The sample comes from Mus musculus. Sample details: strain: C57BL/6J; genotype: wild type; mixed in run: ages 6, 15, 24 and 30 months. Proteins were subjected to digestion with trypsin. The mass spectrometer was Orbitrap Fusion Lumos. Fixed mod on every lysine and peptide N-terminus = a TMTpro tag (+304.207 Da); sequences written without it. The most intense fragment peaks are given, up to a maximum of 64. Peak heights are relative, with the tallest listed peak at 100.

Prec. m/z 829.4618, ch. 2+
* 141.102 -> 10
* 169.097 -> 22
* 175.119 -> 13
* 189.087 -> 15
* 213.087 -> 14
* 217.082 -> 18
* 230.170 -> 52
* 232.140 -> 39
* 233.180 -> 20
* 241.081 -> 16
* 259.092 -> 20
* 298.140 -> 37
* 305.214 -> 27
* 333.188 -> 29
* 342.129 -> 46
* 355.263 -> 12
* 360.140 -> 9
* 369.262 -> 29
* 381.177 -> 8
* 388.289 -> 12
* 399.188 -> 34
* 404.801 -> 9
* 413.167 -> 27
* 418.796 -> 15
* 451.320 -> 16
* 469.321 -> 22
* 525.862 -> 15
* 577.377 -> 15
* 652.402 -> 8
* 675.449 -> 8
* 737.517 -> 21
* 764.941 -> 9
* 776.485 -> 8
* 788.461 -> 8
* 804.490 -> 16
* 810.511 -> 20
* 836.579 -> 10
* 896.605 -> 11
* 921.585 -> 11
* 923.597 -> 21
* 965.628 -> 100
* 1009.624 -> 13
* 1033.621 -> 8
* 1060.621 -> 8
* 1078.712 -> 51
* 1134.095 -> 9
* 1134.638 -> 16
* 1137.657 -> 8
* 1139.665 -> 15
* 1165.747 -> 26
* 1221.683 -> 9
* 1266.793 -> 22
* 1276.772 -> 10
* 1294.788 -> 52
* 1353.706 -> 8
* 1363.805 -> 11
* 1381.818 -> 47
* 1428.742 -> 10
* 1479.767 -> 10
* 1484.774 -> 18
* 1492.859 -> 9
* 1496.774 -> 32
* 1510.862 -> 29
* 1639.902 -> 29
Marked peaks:
b3	965.628
b6	1294.788
b4	1078.712
b7	1381.818
b8	1510.862
intact tag	305.214
b5	1165.747
a6	1266.793
b1	737.517
y2-H2O	259.092
b7-H2O	1363.805
b6-H2O	1276.772
b2	836.579
b8-H2O	1492.859
Candidate sequences:
- KVELSESEE 0.99
Formula: C59[13C]14H122N12[15N]4O26
Calculated monoisotopic mass: 1656.9067 Da
Precursor mass error: +1.4 ppm
Intensity explained: 33%
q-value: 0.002
From protein: Serine/arginine repetitive matrix protein 1 (Srrm1, Q52KI8)
Location: 457-465
Taxon: Mus musculus
Order taken from the database: none